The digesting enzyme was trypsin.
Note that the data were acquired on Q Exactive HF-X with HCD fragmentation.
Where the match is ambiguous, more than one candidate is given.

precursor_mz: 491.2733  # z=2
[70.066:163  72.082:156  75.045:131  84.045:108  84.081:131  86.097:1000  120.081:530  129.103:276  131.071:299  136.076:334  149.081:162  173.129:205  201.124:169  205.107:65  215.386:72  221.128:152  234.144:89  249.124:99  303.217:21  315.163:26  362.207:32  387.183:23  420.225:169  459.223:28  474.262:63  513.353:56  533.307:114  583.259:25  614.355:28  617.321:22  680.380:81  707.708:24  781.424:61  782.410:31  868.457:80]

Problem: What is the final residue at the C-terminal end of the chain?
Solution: K, lysine.

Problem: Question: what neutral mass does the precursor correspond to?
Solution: Neutral mass = 2 × (m/z − 1.00728) = 980.532 Da.

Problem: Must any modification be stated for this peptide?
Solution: No, none to report.

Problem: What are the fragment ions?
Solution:
86.10: imm(L/I)
120.08: imm(F)
129.10: y1-H2O
173.13: a2
201.12: b2
420.23: y3
221.13: TF-CO internal
84.08: imm(K-NH3)
533.31: y4
249.12: TF internal
234.14: y2
680.38: y5
868.46: y7
781.42: y6
362.21: TFI internal

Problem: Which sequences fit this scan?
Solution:
  LSTFIWSK 99%

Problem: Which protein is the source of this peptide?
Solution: Mitochondrial chaperone BCS1, putative (PF3D7_0603200, C6KSN2), residues 165 to 172.

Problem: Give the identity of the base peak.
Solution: The peak at m/z 86.097 comes from imm(L/I), that is, the immonium ion of leucine or isoleucine.

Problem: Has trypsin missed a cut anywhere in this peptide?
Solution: No.

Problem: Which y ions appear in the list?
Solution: y2, y3, y4, y5, y6 and y7.